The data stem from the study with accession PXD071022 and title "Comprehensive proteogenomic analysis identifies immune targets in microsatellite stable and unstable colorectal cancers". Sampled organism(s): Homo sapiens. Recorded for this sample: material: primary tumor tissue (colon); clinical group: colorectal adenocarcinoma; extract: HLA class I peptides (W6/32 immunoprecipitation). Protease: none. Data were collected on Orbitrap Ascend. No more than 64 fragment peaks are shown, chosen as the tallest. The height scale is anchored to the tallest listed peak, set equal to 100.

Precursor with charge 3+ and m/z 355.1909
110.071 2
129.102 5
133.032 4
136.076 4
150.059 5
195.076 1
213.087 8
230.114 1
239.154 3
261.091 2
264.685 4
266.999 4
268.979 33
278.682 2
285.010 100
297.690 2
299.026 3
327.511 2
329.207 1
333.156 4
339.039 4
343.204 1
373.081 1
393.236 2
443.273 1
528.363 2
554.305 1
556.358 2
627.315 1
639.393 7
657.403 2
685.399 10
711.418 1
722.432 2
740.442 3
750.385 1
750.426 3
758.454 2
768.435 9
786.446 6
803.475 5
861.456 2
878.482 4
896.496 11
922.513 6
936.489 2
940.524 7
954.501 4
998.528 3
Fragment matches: 150.06 = y1, 443.27 = b4, 556.36 = b5, 278.68 = b5(2+), 685.40 = b6, 343.20 = b6(2+), 786.45 = b7, 261.09 = y2-NH3, 768.44 = b7-H2O, 896.50 = b8-H2O, 528.36 = a5, 657.40 = a6, 758.45 = a7
Peptide matches:
1. SKRALETQM - 99%
Chemical formula: C43H78N14O15S
Calculated monoisotopic mass: 1062.5492 Da
Precursor mass error: +1.6 ppm
Intensity explained: 18%
Backbone bonds with an ion: 5 of 8
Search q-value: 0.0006
Protein: Myosin-11 (MYH11, P35749)
Protein's organism: Homo sapiens
Neutral mass: 1062.551 Da
Residues the ladder does not order: S1-A4